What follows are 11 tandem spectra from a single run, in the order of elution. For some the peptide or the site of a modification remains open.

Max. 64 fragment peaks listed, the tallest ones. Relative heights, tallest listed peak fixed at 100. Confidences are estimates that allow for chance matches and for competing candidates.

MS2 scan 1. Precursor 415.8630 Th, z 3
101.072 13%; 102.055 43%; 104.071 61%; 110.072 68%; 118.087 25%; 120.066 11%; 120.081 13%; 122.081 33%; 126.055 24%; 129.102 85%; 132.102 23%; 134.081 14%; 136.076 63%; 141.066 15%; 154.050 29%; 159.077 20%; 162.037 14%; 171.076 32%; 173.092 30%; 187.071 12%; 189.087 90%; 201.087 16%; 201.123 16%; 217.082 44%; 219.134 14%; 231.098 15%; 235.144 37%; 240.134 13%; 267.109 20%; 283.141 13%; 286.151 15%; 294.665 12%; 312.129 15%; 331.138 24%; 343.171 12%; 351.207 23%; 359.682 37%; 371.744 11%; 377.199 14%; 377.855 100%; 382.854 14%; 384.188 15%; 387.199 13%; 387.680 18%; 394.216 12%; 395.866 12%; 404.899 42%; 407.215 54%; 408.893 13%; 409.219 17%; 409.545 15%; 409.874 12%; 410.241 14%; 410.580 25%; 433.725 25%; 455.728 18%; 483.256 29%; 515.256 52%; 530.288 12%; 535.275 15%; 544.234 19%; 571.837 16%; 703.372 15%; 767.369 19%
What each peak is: 120.066 y(1), 377.199 y(3), 767.369 y(6), 384.188 y(6)²⁺, 433.725 y(7)²⁺, 515.256 y(8)²⁺, 217.082 b(2), 102.055 y(1)-H2O, 231.098 y(2)-H2O, 703.372 y(6)-CH4SO, 483.256 y(8)-CH4SO²⁺, 189.087 a(2), 136.076 imm(Y)
Top candidate: SEYVSRM[+15.9949]KET
Estimated confidence: probable
Taxon: Homo sapiens | Precursor neutral mass: 1244.567 Da

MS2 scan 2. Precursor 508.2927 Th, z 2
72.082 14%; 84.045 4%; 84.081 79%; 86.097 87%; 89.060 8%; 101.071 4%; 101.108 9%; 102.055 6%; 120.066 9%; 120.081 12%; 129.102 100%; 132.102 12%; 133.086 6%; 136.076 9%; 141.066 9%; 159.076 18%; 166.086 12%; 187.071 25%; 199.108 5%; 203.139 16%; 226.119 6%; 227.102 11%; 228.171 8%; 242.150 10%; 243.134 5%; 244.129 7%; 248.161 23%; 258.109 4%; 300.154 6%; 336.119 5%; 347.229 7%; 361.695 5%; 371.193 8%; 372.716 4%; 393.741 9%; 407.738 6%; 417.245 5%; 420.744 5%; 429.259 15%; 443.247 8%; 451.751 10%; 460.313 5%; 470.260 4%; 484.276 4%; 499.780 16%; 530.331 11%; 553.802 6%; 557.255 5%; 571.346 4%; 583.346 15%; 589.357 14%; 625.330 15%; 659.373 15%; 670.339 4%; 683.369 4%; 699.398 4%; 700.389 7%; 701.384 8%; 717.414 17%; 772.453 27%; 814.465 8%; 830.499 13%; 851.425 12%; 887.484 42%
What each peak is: 132.102 y(1), 417.245 y(3), 530.331 y(4), 659.373 y(5), 772.453 y(6), 887.484 y(7), 244.129 b(2), 226.119 b(2)-H2O, 227.102 b(2)-NH3, 101.108 a(1), 499.780 precursor-NH3²⁺, 84.045 imm(E-H2O), 84.081 imm(K-NH3), 86.097 imm(L/I), 102.055 imm(E)
Top candidate: KDLEIERL
Estimated confidence: secure
Taxon: Homo sapiens | Precursor neutral mass: 1014.571 Da
Another precursor seems to contribute: GEIQEIVKT (2+, m/z 508.79): 120.066 y(1), 187.071 b(2), 248.161 y(2), 300.154 b(3), 347.229 y(3), 460.313 y(4), 557.255 b(5), 589.357 y(5), 670.339 b(6), 717.414 y(6), 830.499 y(7)

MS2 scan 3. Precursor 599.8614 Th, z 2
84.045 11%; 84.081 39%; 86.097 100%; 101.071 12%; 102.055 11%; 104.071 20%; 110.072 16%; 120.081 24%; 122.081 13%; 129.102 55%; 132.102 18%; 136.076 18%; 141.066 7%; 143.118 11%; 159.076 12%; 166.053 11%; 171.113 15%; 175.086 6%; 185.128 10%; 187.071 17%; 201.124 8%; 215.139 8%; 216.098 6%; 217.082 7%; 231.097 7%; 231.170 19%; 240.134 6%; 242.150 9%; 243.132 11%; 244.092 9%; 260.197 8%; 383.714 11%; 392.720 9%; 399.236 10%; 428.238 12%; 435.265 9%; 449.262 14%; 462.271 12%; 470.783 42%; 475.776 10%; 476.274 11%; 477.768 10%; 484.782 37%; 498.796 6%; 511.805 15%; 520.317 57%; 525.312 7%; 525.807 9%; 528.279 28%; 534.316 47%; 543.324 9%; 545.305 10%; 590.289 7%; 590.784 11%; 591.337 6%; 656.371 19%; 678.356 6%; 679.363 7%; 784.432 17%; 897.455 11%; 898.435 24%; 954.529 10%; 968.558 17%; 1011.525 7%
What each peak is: 132.102 y(1), 231.170 y(2), 399.236 b(3), 528.279 b(4), 656.371 b(5), 784.432 b(6), 392.720 b(6)²⁺, 449.262 b(7)²⁺, 968.558 b(8), 484.782 b(8)²⁺, 534.316 b(9)²⁺, 383.714 b(6)-H2O²⁺, 475.776 b(8)-H2O²⁺, 525.312 b(9)-H2O²⁺, 525.807 b(9)-NH3²⁺, 84.045 imm(E-H2O), 84.081 imm(K-NH3), 86.097 imm(L/I), 101.071 imm(Q), 102.055 imm(E), 476.274 b(8)-H2O²⁺ M+1
Top candidate: RELEKQLAVL
Estimated confidence: probable
Taxon: Homo sapiens | Precursor neutral mass: 1197.708 Da

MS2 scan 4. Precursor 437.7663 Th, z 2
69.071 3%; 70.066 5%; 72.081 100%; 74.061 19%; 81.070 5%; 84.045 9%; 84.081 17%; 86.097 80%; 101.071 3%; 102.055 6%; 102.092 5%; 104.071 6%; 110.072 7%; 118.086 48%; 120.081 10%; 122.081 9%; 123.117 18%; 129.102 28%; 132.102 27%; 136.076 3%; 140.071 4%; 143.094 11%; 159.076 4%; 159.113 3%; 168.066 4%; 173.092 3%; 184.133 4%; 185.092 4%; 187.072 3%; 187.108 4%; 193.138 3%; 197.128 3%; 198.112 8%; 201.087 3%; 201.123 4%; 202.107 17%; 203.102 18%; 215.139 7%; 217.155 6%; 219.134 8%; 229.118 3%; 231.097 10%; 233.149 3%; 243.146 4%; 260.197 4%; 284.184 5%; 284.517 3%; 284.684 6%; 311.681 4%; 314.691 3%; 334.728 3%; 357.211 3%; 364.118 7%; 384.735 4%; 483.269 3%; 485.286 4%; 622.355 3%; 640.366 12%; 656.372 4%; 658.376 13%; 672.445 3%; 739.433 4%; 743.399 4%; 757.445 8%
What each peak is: none
Top candidate: not identified
Precursor neutral mass: 873.518 Da

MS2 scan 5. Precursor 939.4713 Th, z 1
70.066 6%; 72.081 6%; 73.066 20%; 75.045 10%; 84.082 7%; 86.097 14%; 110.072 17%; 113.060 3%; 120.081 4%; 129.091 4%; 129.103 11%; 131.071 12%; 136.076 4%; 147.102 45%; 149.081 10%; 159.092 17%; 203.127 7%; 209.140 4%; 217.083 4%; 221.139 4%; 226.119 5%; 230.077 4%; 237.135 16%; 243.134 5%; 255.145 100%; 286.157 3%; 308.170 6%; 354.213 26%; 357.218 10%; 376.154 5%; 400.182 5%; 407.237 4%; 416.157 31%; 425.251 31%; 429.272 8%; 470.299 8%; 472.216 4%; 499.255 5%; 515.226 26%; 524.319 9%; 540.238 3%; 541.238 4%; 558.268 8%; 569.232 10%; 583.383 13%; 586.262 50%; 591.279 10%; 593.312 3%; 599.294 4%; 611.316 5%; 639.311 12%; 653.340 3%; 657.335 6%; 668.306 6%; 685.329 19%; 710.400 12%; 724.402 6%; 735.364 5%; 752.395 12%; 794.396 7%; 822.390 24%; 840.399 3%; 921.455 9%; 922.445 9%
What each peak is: 255.145 y(2), 354.213 y(3), 425.251 y(4), 524.319 y(5), 710.400 y(6), 230.077 b(2), 416.157 b(3), 515.226 b(4), 586.262 b(5), 685.329 b(6), 822.390 b(7), 237.135 y(2)-H2O, 569.232 b(5)-NH3, 668.306 b(6)-NH3, 558.268 a(5), 657.335 a(6), 794.396 a(7), 921.455 precursor-H2O, 922.445 precursor-NH3, 286.157 internal-WV, 308.170 internal-AVH, 472.216 internal-DWVA, 72.081 imm(V), 110.072 imm(H), 159.092 imm(W)
Top candidate: NDWVAVHV
Estimated confidence: secure
Precursor neutral mass: 938.464 Da

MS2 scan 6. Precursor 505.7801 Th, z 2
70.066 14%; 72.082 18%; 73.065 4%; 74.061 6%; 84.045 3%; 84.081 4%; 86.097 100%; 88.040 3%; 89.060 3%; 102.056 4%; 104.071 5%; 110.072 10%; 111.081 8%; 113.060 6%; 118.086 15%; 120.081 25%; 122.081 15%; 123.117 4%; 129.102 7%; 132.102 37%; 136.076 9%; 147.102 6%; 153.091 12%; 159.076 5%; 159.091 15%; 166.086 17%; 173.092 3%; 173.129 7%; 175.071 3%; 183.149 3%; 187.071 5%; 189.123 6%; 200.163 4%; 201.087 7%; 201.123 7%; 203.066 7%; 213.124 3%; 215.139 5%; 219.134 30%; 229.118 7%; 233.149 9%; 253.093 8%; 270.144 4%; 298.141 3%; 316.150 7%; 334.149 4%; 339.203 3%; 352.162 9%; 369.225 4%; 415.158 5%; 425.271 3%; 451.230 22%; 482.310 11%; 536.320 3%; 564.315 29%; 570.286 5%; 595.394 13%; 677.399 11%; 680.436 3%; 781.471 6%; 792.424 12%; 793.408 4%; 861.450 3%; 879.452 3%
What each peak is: 132.102 y(1), 219.134 y(2), 253.093 b(2), 352.162 b(3), 451.230 b(4), 564.315 b(5), 677.399 b(6), 339.203 b(6)²⁺, 792.424 b(7), 879.452 b(8), 201.123 y(2)-H2O, 316.150 y(3)-H2O, 334.149 b(3)-H2O, 861.450 b(8)-H2O, 536.320 a(5), 175.071 internal-DS-CO, 203.066 internal-DS, 229.118 internal-LD, 72.082 imm(V), 86.097 imm(L/I), 88.040 imm(D), 110.072 imm(H)
Top candidate: HDVVILDSL
Estimated confidence: probable
Taxon: Homo sapiens | Precursor neutral mass: 1009.546 Da

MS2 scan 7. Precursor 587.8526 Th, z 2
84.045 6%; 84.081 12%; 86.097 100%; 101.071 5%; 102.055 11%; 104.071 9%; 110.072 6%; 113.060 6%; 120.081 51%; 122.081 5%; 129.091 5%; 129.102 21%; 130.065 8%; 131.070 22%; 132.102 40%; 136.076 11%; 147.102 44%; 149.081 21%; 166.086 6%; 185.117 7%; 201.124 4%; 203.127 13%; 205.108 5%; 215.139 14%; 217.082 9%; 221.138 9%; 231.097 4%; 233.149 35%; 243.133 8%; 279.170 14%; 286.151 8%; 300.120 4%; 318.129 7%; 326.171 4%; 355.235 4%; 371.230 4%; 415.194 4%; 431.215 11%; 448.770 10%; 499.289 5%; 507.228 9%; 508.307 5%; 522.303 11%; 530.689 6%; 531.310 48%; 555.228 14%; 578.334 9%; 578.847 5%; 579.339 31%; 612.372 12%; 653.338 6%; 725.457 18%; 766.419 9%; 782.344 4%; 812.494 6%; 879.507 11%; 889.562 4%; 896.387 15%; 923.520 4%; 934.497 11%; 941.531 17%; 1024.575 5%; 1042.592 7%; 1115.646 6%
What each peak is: 132.102 y(1), 279.170 y(2), 286.151 b(2), 415.194 b(3), 448.770 b(7)²⁺, 522.303 b(8)²⁺, 653.338 b(5)-NH3, 766.419 b(6)-NH3, 879.507 b(7)-NH3, 578.847 precursor-H2O²⁺, 579.339 precursor-NH3²⁺, 84.045 imm(E-H2O), 86.097 imm(L/I), 102.055 imm(E), 120.081 imm(F)
Top candidate: REERVILFL
Estimated confidence: favoured
Precursor neutral mass: 1173.691 Da

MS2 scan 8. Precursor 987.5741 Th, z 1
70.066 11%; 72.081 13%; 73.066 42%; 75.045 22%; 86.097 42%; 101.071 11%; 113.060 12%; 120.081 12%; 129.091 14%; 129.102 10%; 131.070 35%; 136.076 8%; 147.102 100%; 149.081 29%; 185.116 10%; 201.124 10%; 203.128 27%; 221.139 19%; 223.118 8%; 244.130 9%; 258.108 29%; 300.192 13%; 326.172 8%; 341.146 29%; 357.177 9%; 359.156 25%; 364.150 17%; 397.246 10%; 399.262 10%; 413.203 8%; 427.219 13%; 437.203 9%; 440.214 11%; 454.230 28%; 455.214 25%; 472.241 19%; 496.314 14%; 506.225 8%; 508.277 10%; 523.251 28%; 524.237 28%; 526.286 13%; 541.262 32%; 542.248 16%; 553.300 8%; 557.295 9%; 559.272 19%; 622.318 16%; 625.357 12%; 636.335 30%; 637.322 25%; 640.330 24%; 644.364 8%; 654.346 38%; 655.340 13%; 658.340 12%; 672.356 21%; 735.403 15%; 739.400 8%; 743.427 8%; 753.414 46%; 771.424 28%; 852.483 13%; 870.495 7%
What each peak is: 258.108 b(2), 359.156 b(3), 472.241 b(4), 559.272 b(5), 672.356 b(6), 771.424 b(7), 870.495 b(8), 454.230 b(4)-H2O, 455.214 b(4)-NH3, 541.262 b(5)-H2O, 542.248 b(5)-NH3, 654.346 b(6)-H2O, 753.414 b(7)-H2O, 852.483 b(8)-H2O, 101.071 a(1), 644.364 a(6), 743.427 a(7), 300.192 internal-SLV, 399.262 internal-SLVV, 72.081 imm(V), 86.097 imm(L/I)
Top candidate: QETISLVVV
Estimated confidence: probable
Taxon: Homo sapiens | Precursor neutral mass: 986.567 Da

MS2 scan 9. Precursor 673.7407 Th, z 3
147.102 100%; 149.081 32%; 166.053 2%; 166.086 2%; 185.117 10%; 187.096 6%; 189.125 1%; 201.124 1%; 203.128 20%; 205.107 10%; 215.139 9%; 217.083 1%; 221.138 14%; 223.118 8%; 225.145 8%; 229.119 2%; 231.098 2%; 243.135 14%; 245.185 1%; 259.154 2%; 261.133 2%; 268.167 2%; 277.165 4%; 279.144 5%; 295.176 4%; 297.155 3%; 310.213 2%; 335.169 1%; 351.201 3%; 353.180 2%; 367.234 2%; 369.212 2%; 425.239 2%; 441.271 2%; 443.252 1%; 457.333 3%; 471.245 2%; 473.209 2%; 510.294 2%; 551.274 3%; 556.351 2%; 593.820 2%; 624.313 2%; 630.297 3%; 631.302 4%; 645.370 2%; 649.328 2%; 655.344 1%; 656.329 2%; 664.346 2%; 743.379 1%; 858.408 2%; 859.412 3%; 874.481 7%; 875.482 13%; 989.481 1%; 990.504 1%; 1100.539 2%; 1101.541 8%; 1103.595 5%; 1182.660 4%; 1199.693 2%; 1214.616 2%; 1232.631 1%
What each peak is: none
Top candidate: no confident match
Precursor neutral mass: 2018.200 Da

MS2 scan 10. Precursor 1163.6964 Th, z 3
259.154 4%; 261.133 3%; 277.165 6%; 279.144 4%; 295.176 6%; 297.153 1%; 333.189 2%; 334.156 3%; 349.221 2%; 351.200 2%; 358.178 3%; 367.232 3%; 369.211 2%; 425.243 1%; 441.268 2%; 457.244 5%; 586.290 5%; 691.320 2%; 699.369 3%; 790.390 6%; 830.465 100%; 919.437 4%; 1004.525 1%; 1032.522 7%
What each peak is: none
Top candidate: unassigned
Precursor neutral mass: 3488.067 Da

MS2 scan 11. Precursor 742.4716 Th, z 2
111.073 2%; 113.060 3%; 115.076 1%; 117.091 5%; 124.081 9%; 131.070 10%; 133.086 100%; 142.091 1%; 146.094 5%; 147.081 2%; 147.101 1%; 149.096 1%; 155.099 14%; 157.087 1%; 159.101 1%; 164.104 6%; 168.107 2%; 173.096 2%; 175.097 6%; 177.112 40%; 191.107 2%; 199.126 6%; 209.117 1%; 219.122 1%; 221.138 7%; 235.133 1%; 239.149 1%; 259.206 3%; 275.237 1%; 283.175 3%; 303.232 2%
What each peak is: none
Top candidate: not identified
Precursor neutral mass: 1482.929 Da

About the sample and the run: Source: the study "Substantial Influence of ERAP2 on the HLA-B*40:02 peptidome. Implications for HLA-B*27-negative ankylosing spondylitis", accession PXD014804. The sample comes from Homo sapiens. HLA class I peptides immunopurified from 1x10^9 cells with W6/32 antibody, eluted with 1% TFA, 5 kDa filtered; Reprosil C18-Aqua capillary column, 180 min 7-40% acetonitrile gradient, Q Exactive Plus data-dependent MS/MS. Experimental condition: strain: HMy2.C1R transfected with HLA-B*40:02; material: B lymphoblastoid cells; extract: HLA class I-bound peptides (W6/32 immunoaffinity, acid elution). The peptides under study were measured in the absence of a protease digestion step. Fragmentation method: HCD.